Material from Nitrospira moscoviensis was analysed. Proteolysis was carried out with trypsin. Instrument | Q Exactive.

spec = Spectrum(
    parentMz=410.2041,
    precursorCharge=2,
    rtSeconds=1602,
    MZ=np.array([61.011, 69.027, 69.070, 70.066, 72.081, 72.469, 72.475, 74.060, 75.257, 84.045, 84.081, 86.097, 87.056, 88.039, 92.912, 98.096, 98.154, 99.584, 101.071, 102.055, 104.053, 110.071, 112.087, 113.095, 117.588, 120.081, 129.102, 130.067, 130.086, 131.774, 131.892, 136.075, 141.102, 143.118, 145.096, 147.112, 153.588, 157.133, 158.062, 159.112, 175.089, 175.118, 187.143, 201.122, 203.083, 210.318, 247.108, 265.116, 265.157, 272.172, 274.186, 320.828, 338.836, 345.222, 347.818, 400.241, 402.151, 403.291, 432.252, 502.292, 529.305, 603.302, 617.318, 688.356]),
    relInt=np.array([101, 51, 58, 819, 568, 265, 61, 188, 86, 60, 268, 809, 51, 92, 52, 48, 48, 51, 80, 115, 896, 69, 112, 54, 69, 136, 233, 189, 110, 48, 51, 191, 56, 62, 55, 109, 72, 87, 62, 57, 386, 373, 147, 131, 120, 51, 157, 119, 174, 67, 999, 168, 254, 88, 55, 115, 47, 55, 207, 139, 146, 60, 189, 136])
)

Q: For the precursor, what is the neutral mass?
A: 818.394 Da = 2 × (m/z − 1.00728).

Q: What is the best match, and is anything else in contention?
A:
1. MADLDVR (prob. 99%)

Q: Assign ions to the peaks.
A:
175.118 → y(1)
274.186 → y(2)
502.292 → y(4)
617.318 → y(5)
688.356 → y(6)
203.083 → b(2)
175.089 → a(2)
72.081 → Imm-V
86.097 → Imm-L/I
88.039 → Imm-D
104.053 → Imm-M
112.087 → Imm-R-NH3

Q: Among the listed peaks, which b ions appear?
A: b2.

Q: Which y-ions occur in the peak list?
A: y1, y2, y4, y5 and y6.

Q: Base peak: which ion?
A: It is y(2) at m/z 274.186: the last 2 residues (VR), charge 1+.